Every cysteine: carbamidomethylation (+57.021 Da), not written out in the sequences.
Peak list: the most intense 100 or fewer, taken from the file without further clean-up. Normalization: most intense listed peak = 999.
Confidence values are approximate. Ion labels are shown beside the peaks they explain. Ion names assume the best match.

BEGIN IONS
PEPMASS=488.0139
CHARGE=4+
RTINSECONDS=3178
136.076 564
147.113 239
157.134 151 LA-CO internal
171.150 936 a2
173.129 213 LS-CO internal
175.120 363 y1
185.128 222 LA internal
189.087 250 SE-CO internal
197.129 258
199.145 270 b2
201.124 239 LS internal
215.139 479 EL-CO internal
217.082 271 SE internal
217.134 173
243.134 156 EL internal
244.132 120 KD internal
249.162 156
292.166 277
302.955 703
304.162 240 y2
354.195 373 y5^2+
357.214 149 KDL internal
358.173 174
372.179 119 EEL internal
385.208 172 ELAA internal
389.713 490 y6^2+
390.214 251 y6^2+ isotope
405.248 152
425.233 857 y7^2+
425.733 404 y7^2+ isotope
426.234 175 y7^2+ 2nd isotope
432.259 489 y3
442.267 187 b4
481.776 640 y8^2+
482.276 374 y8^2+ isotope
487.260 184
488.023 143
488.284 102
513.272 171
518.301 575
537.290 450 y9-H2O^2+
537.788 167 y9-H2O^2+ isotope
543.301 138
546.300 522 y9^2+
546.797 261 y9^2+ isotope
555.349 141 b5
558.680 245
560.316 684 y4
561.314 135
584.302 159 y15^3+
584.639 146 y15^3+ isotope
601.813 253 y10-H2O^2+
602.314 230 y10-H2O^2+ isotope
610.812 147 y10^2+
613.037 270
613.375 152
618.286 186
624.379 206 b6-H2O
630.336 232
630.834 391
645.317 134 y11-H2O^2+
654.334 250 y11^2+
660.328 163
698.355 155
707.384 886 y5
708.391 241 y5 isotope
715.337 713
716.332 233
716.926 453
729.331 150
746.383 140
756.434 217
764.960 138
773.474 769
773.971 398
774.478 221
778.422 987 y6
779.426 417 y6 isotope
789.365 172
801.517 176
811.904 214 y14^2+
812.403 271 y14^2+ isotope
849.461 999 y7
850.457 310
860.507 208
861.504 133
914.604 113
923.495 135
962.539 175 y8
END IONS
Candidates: {"VVKDLSSEELAAFQKER": "near certain, 99%"}
Chemical formula: C85H141N23O29 | Mass error: -0.0 ppm | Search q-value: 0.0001 | From protein: Large ribosomal subunit protein uL11m (MRPL11, Q9Y3B7) | Stretches of unproven order: none
Likely interfering peptide: IYKIGQGYLIKDGKLIK [z=4] - 147.113 [y1] | 405.248 [b3] | 801.517 [y7] | 914.604 [y8] | 923.495 [b8]

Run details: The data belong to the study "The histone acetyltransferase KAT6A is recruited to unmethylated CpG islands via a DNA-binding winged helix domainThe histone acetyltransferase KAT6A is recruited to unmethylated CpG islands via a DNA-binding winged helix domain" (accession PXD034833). The sample comes from Homo sapiens. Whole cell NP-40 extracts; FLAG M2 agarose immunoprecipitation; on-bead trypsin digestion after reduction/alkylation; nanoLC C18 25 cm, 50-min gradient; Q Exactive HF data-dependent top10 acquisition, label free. Recorded for this sample: strain: HEK293; material: cells; extract: FLAG immunoprecipitation. Peptides were produced with trypsin as the protease. Data were collected with HCD fragmentation on Q Exactive HF.